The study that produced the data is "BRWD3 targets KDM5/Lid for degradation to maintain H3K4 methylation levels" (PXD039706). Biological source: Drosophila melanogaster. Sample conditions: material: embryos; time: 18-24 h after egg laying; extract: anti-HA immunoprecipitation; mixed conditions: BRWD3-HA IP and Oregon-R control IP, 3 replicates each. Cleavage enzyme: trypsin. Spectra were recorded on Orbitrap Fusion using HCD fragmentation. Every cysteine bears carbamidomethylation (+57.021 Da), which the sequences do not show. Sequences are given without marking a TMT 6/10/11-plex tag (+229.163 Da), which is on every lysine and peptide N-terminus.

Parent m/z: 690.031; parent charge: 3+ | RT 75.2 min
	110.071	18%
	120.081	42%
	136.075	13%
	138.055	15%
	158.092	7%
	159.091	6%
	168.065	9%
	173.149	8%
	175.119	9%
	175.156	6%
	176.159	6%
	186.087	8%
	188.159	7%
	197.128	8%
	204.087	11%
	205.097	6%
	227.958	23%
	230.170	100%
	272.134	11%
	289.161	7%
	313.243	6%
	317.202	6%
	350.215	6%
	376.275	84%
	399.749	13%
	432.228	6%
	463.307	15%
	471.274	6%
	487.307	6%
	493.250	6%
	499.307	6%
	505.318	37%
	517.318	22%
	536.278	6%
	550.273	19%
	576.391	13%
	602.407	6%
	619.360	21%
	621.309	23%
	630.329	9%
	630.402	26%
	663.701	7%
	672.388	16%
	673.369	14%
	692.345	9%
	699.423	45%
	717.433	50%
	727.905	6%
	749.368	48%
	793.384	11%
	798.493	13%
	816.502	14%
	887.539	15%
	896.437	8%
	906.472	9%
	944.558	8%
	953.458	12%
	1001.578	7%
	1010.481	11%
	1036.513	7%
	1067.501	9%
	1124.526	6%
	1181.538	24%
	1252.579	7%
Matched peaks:
y1: 175.119
y3: 289.161
y5: 493.250
y6: 550.273
y7: 621.309
y8: 692.345
y9: 749.368
y10: 896.437
y11: 953.458
y12: 1010.481
y13: 1067.501
y14: 1124.526
y15: 1181.538
y16: 1252.579
b1: 317.202
b3: 517.318
b4: 630.402
b5: 717.433
b6: 816.502
b7: 887.539
b8: 944.558
b9: 1001.578
y1-NH3: 158.092
y3-NH3: 272.134
b3-H2O: 499.307
b5-H2O: 699.423
b6-H2O: 798.493
a4: 602.407
internal-AGG: 186.087
internal-GF: 205.097
imm(F): 120.081
whole tag: 230.170
Putative IDs:
* SISISVAGGGGGFGAAGGFGGR	near certain, 99%
Modified residues: only the fixed ones; Elemental formula: C87[13C]4H143N26[15N]O28; Monoisotopic mass: 2067.0700 Da; Share of listed intensity explained: 58%; Cleavages seen: 18 of 21; Source protein: Keratin, type II cytoskeletal 2 epidermal (KRT2, P35908); Species: Homo sapiens; Residues the ladder does not order: I2-S3, G18-F19